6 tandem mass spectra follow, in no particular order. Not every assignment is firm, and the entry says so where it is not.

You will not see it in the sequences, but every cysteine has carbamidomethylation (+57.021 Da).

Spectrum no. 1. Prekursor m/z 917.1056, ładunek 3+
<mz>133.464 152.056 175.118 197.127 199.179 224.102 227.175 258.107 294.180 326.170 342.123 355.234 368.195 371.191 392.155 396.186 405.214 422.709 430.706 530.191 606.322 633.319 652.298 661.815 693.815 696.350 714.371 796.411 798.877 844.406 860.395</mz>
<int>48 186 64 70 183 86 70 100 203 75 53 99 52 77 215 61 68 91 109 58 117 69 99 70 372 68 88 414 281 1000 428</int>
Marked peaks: 175.12 (y1 +R) | 633.32 (y5) | 844.41 (y7 +PN) | 422.71 (y7 2+) | 652.30 (y12 2+) | 227.18 (b2 +LL) | 355.23 (b3 +Q) | 714.37 (b6 +ETE) | 693.82 (y13-H3PO4 2+) | 798.88 (y15-H3PO4 2+) | 696.35 (b6-H2O) | 199.18 (a2) | 258.11 (internal-QE) | 326.17 (internal-VEP) | 371.19 (internal-LQE) | 392.16 (internal-PLT(ph))
Rank 1: LLQETELVEPLT(ph)PSGAM(ox)PNQAQMR [75%] or LLQETELVEPLT(ph)PSGAMPNQAQM(ox)R [5%] or LLQETELVEPLTPS(ph)GAM(ox)PNQAQMR [5%]

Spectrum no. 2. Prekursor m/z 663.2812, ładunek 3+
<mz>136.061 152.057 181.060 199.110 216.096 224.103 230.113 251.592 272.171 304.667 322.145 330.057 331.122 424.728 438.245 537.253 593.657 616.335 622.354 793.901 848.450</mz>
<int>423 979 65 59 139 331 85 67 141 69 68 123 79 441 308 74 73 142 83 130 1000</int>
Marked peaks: 622.35 (y5) | 848.45 (y7 +PE) | 424.73 (y7 2+) | 216.10 (b2 +SQ) | 331.12 (b3 +D)
Rank 1: SQDADS(ph)PGSSGAPENLTFK [40%] or SQDADSPGSS(ph)GAPENLTFK [10%] or SQDADSPGS(ph)SGAPENLTFK [10%]

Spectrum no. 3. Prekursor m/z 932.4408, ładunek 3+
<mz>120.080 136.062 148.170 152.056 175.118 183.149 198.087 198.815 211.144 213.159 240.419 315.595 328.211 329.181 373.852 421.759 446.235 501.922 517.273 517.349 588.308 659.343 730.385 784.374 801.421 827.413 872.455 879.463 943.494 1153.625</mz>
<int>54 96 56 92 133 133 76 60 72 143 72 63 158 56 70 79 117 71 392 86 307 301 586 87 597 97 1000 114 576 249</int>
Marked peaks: 175.12 (y1 +R) | 446.24 (y4 +AAE) | 517.27 (y5 +A) | 588.31 (y6 +A) | 659.34 (y7 +A) | 730.39 (y8 +A) | 801.42 (y9 +A) | 872.46 (y10 +A) | 943.49 (y11 +A) | 1153.63 (y13 +PL) | 213.16 (b2 +VL) | 827.41 (b8-NH3) | 183.15 (internal-PL-CO) | 211.14 (internal-PL) | 329.18 (internal-LNT)
Rank 1: VLNTSSLESATDEAGS(ph)PLAAAAAAAAAER [60%] or VLNTSSLES(ph)ATDEAGSPLAAAAAAAAAER [5%] or VLNTS(ph)SLESATDEAGSPLAAAAAAAAAER [5%] or VLNTSS(ph)LESATDEAGSPLAAAAAAAAAER [5%]

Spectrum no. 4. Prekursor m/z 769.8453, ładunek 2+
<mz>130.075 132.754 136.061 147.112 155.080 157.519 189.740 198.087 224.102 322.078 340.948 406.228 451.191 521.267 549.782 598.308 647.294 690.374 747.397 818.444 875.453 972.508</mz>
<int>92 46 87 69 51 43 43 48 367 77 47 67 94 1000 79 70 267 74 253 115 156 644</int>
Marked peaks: 147.11 (y1 +K) | 406.23 (y4 +STA) | 690.37 (y7 +GVQ) | 747.40 (y8 +G) | 875.45 (y10 +GA) | 972.51 (y11 +P) | 647.29 (y14 2+ +PGS(ph)) | 521.27 (y12-H3PO4 2+) | 549.78 (y13-H3PO4 2+) | 598.31 (y14-H3PO4 2+) | 155.08 (internal-PG) | 322.08 (internal-PGS(ph))
Rank 1: TGSPGS(ph)PGAGGVQSTAK [98%]

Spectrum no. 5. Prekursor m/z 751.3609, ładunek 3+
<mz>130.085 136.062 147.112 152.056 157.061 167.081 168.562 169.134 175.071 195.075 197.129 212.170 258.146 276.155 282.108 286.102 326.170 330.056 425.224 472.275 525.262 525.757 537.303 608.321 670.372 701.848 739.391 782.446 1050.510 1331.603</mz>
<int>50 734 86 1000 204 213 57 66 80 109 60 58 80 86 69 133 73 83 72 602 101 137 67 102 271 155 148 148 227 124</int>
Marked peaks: 147.11 (y1 +K) | 276.16 (y2 +E) | 472.28 (y4 +PV) | 670.37 (y6 +PT) | 175.07 (b2 +SS) | 130.09 (y1-NH3) | 258.15 (y2-H2O) | 739.39 (y7-H3PO4) | 157.06 (b2-H2O) | 286.10 (b3-H2O) | 326.17 (internal-EPV)
Rank 1: SSEPVKETVQTTQS(ph)PTPVEK [85%]

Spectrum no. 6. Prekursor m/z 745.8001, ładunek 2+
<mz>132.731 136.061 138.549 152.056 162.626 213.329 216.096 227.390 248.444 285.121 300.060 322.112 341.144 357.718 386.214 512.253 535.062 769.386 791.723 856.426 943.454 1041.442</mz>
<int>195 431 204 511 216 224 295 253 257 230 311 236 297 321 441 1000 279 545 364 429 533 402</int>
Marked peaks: 386.21 (y3 +PNR) | 1041.44 (y10) | 216.10 (b2 +TN) | 512.25 (y5-H3PO4) | 769.39 (y8-H3PO4) | 856.43 (y9-H3PO4) | 943.45 (y10-H3PO4) | 285.12 (b3-H2O)
Rank 1: TNSM(ox)SSSGLGS(ph)PNR [90%]

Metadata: Species: Homo sapiens. Digestion protease: trypsin. The spectra were recorded on Q Exactive Plus.